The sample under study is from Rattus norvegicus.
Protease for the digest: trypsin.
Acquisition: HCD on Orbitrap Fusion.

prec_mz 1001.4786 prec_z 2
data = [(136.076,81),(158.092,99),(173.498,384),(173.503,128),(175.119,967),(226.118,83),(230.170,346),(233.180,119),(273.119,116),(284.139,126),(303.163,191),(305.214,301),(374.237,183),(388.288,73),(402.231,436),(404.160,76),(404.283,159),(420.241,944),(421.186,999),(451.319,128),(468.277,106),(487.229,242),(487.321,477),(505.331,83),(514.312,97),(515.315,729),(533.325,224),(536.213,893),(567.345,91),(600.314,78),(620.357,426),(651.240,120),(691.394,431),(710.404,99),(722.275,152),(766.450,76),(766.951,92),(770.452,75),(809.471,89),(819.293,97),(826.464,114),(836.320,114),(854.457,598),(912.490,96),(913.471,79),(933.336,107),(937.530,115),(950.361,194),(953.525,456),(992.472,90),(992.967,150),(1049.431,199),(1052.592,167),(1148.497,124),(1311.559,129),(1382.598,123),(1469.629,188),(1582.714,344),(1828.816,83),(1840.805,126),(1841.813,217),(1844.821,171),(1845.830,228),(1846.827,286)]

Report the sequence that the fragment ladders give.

The precursor ion at m/z 1001.4786 carries charge 2+, so its neutral mass is 2000.943 Da.

y series from the C-terminal end, starting value H2O + H+ (19.018):
y1 175.119: +156.101 = R
y3 421.186: +246.067 = a gap (could be D + M, in either order)
y4 536.213: +115.027 = D
y5 651.240: +115.027 = D
y6 722.275: +71.035 = A
y7 836.320: +114.045 = N
y8 950.361: +114.041 = N
y9 1049.431: +99.070 = V
y10 1148.497: +99.066 = V
y11 1311.559: +163.062 = Y
y12 1382.598: +71.039 = A
y13 1469.629: +87.031 = S
y14 1582.714: +113.085 = L/I
Going from the last y ion to the whole peptide (MH+): 419.24 = D with the terminal +304.21

The b series goes from the N-terminus, and its starting value is a proton (1.007):
b1 420.241: +419.234 = D with the terminal +304.21
b2 533.325: +113.084 = L/I
b3 620.357: +87.032 = S
b4 691.394: +71.037 = A
b5 854.457: +163.063 = Y
b6 953.525: +99.068 = V
b7 1052.592: +99.067 = V

Sequence with mass gaps: [TMTpro]-DLSAYVVNNADD<246.067>R. Each L may be isoleucine.

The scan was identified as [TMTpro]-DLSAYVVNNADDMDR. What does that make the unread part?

MD weighs 246.067, for the gap of 246.067.
The whole peptide comes to 2000.943 Da, against 2000.943 measured.

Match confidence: very high
Annotated peaks: 175.119 is y1, 421.186 is y3, 536.213 is y4, 651.240 is y5, 722.275 is y6, 836.320 is y7, 950.361 is y8, 1049.431 is y9, 1148.497 is y10, 1311.559 is y11, 1382.598 is y12, 1469.629 is y13, 1582.714 is y14, 420.241 is b1, 533.325 is b2, 620.357 is b3, 691.394 is b4, 854.457 is b5, 953.525 is b6, 1052.592 is b7, 158.092 is y1-NH3, 273.119 is y2-NH3, 404.160 is y3-NH3, 819.293 is y7-NH3, 933.336 is y8-NH3, 515.315 is b2-H2O, 505.331 is a2, 826.464 is a5, 992.472 is precursor-H2O^2, 992.967 is precursor-NH3^2, 136.076 is Y immonium, 305.214 is cleaved tag